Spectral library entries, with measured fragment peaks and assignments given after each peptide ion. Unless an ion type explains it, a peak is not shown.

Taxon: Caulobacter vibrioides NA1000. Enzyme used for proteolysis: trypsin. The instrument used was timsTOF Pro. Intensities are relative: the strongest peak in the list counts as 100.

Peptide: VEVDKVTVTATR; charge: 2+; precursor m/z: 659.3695
229.117  3% b2,
443.218  1% b4,
448.244  2% y4,
543.311  1% a5,
545.317  4% y10(2+),
547.317  5% y5,
571.309  3% b5,
601.329  1% y11-17(2+),
648.366  9% y6,
650.360  1% parent-18(2+),
670.379  2% b6,
747.436  4% y7,
875.526  4% y8,
990.554  4% y9,
1089.631  2% y10,
1218.672  4% y11,
1317.737  100% parent
How sure: 0.99